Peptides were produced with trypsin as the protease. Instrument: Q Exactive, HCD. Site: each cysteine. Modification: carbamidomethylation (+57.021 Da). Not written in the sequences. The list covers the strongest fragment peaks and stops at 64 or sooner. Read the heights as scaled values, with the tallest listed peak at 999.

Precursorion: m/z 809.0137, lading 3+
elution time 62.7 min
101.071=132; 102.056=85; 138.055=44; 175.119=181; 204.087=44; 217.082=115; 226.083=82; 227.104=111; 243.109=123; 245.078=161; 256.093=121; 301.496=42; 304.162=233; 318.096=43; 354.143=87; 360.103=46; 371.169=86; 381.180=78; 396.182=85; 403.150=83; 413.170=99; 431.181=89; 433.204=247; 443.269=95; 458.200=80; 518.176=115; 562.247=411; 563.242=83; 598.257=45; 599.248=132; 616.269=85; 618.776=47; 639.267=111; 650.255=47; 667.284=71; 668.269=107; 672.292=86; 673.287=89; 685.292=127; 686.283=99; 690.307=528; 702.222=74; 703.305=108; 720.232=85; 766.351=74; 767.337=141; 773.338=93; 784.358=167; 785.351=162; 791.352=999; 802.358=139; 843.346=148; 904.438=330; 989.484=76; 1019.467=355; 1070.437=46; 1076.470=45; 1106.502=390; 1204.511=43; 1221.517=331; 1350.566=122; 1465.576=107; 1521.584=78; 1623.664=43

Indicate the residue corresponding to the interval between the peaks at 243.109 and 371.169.
A residue mass of 128.059, that of glutamine (Q), matches the observed gap of 128.060.

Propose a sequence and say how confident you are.
QNQSGTSVGTDEDSDLTQEEER
Chance of being right: 99%

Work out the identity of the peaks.
y6 (791.352), y5 (690.307), y4 (562.247), y9 (1106.502), y8 (1019.467), y10 (1221.517), y7 (904.438), y3 (433.204), y2 (304.162), y1 (175.119), b8-H2O (784.358), b8-NH3 (785.351), internal-DE (245.078), b6-NH3 (599.248), a1 (101.071), b7-H2O (685.292), b2 (243.109), y11 (1350.566), internal-TD (217.082), b7 (703.305), b7-NH3 (686.283), y6-H2O (773.338), y5-NH3 (673.287), internal-DSDL (431.181), b3-NH3 (354.143), b3 (371.169), y5-H2O (672.292), b6 (616.269), y6^2 (396.182), E immonium (102.056), b2-NH3 (226.083), b4 (458.200), b15 (1521.584), internal-DED (360.103), b6-H2O (598.257), b12 (1204.511), internal-DSD (318.096), y14 (1623.664)

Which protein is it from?
E3 SUMO-protein ligase RanBP2 (LOC776067, A0A8V0YKW9, Gallus gallus), residues 2094 to 2115.

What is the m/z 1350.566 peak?
The annotation at m/z 1350.566 is y11, which stands for the last 11 residues (EDSDLTQEEER), charge 1+.

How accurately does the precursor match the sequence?
Theory gives m/z 809.0126; the error is then +1.3 ppm.

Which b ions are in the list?
b2, b3, b4, b6, b7, b12 and b15.